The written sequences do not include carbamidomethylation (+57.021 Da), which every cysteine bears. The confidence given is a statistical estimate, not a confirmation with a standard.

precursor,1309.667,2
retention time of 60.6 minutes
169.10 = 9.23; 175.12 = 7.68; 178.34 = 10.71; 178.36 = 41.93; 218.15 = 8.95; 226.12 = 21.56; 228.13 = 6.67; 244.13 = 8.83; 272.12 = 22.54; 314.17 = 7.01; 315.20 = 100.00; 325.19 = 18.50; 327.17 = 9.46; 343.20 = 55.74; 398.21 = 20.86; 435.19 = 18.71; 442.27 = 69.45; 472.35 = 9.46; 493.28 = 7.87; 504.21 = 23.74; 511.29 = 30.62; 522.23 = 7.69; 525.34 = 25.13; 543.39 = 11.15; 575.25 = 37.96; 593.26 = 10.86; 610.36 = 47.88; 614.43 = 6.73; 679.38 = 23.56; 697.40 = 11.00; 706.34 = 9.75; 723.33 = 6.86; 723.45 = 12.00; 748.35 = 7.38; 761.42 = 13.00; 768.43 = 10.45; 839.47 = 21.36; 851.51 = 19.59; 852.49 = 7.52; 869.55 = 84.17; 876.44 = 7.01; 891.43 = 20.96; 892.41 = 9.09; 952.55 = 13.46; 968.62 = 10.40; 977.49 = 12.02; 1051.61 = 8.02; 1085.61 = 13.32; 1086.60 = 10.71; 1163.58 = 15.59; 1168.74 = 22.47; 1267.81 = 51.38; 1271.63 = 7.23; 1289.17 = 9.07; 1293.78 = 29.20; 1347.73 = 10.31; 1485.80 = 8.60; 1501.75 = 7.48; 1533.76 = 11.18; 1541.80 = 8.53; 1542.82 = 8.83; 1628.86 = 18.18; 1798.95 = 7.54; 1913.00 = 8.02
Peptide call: (+43.01)-DIYSALNAVSGHYVSFGPTAPIPAK (prob. 80%)
Measured neutral mass: 2617.319 Da
Peak labels: 218.15 y2 | 244.13 a2 | 272.12 b2 | 315.20 y3 | 327.17 internal GPTA | 435.19 b3 | 504.21 b4-H2O | 522.23 b4 | 525.34 y5 | 575.25 b5-H2O | 593.26 b5 | 706.34 b6 | 851.51 y9 | 891.43 b8 | 1085.61 y11 | 1347.73 y13 | 1533.76 b14 | 1541.80 y15 | 1542.82 y15 iso1 | 1628.86 y16 | 1798.95 y18 | 1913.00 y19

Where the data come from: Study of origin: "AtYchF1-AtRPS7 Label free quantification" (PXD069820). Organism of origin: Arabidopsis thaliana. The sample: material: whole seedlings; time: 11 days old. Digestion protease: trypsin. Instrument: Orbitrap Fusion Lumos (fragmentation by HCD).